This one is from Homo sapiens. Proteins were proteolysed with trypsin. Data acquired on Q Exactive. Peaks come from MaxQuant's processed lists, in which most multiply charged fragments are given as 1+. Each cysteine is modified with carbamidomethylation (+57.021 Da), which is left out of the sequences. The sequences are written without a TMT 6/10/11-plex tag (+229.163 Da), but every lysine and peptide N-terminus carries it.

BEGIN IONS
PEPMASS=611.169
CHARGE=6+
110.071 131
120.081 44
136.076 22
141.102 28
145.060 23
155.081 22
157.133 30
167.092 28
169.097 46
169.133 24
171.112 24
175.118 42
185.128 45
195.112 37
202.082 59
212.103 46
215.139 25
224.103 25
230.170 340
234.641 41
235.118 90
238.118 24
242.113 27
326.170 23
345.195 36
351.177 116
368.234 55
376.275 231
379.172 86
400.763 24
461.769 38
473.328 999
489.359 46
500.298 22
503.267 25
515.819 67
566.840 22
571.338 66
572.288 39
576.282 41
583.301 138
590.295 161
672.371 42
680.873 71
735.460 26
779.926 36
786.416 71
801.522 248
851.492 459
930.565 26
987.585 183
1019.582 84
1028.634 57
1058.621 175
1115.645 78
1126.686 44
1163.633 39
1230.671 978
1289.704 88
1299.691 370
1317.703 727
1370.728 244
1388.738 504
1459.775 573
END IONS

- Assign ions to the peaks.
  376.275 [y1 +K], 473.328 [y2 +P], 851.492 [y6], 461.769 [y7²⁺ +A], 1019.582 [y8 +P], 1163.633 [y10 +GS], 801.522 [b3 +KVD], 930.565 [b4 +E], 987.585 [b5 +G], 1058.621 [b6 +A], 1115.645 [b7 +G], 1230.671 [b8 +D], 1317.703 [b9 +S], 1388.738 [b10 +A], 1459.775 [b11 +A], 779.926 [b12²⁺ +V], 1370.728 [b26²⁺], 1299.691 [b9-H2O], 1289.704 [a9], 141.102 [internal-PA-CO], 145.060 [internal-SG], 157.133 [internal-LA-CO], 169.097 [internal-PA], 171.112 [internal-AV], 185.128 [internal-LA], 202.082 [internal-SGG], 215.139 [internal-TL], 224.103 [internal-GSP-H2O], 235.118 [internal-HP], 242.113 [internal-GSP], 379.172 [internal-PSGH], 110.071 [H immonium], 230.170 [tag ion]

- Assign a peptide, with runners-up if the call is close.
  KVDEGAGDSAAVASGGAQTLALAGSPAPSGHPK
Match probability: 0.99

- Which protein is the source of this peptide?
  Opioid growth factor receptor (OGFR, Q9NZT2), residues 460 to 492.

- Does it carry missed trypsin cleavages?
  1, namely after K1.

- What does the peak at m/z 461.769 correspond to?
  Peak at m/z 461.769, assigned y7²⁺: the last 7 residues (APSGHPK), charge 2+.

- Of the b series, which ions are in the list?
  b3, b4, b5, b6, b7, b8, b9, b10, b11, b12 and b26.